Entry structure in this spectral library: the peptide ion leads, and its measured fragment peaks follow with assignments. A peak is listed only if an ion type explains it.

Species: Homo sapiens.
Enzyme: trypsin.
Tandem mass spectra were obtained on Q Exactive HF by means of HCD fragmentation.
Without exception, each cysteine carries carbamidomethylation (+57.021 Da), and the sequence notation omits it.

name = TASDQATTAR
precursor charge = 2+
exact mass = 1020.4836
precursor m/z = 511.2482
74.061 = 1537 = a_1
84.045 = 473 = Q-17 immonium
101.071 = 1644 = Q immonium
112.087 = 253 = R-17 immonium
131.082 = 172 = AS-28 internal
145.097 = 10000 = a_2
158.093 = 262 = y_1-17
159.076 = 348 = AS internal
173.092 = 6792 = b_2
175.072 = 357 = SD-28 internal
175.119 = 1731 = y_1
203.066 = 780 = SD internal
203.103 = 206 = TT internal
242.115 = 222 = b_3-18
244.092 = 288 = DQ internal
246.157 = 487 = y_2
260.125 = 665 = b_3
313.116 = 242 = SDQ-18 internal
315.172 = 562 = y_6-18^2
324.179 = 321 = y_6^2
331.126 = 492 = SDQ internal
347.204 = 1008 = y_3
357.140 = 383 = b_4-18
373.182 = 245 = y_7-17^2
375.150 = 427 = b_4
402.163 = 324 = ASDQ internal
416.206 = 297 = y_8-18^2
425.207 = 166 = y_8^2
448.252 = 2778 = y_4
451.725 = 256 = y_9-18^2
485.198 = 287 = b_5-18
502.242 = 1459 = precursor-18^2
502.737 = 536 = precursor-17^2
519.289 = 4485 = y_5
629.343 = 171 = y_6-18
630.320 = 1137 = y_6-17
647.347 = 3269 = y_6
745.351 = 283 = y_7-17
762.374 = 2517 = y_7
831.397 = 457 = y_8-18
832.387 = 452 = y_8-17
849.405 = 7930 = y_8
920.448 = 449 = y_9
Confidence: 0.99

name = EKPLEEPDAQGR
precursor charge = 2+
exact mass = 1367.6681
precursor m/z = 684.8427
101.071 = 548 = Q immonium
102.054 = 349 = a_1
158.092 = 298 = y_1-17
175.119 = 1571 = y_1
183.149 = 2427 = PL-28 internal
211.144 = 2229 = PL internal
230.150 = 1436 = a_2
240.135 = 5479 = b_2-18
258.145 = 1186 = b_2
259.091 = 275 = EE internal
337.187 = 261 = b_3-18
340.189 = 1554 = PLE internal
355.195 = 639 = b_3
431.236 = 1794 = y_4
450.268 = 407 = b_4-18
469.230 = 1778 = PLEE internal
556.272 = 9121 = y_10^2
620.314 = 1185 = y_11^2
643.316 = 6598 = y_6
675.836 = 2710 = precursor-18^2
772.359 = 3031 = y_7
901.401 = 4971 = y_8
1014.480 = 1966 = y_9
1111.539 = 10000 = y_10
Confidence: 0.99

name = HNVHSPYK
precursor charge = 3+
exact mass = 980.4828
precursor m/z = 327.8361
70.066 = 7276 = P immonium
72.081 = 1679 = V immonium
74.061 = 1150 = y_1^2
84.081 = 8709 = K-17 immonium
87.056 = 367 = N immonium
110.072 = 10000 = H immonium
129.102 = 5534 = y_1-18
130.087 = 2610 = y_1-17
136.076 = 1807 = Y immonium
147.113 = 2837 = y_1
244.622 = 2035 = b_4^2
252.109 = 1390 = b_2
279.132 = 939 = b_5-18^2
288.136 = 985 = b_5^2
310.176 = 862 = y_2
321.833 = 1560 = precursor-18^3
333.167 = 1506 = b_3-18
336.664 = 432 = b_6^2
351.179 = 2037 = b_3
407.231 = 1144 = y_3
418.193 = 720 = b_7^2
488.230 = 473 = b_4
494.256 = 782 = y_4
557.253 = 933 = b_5-18
Confidence: 0.99

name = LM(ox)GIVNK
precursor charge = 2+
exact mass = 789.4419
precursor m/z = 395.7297
72.081 = 3845 = V immonium
84.081 = 2771 = K-17 immonium
86.097 = 10000 = L/I immonium
129.102 = 3953 = y_1-18
130.086 = 1125 = y_1-17
147.113 = 1610 = y_1
197.129 = 950 = b_2-64
244.130 = 483 = y_2-17
261.127 = 353 = b_2
261.156 = 1111 = y_2
318.148 = 804 = b_3
360.224 = 840 = y_3
363.730 = 774 = precursor-64^2
530.329 = 1819 = y_5
613.366 = 595 = y_6-64
Confidence: 0.99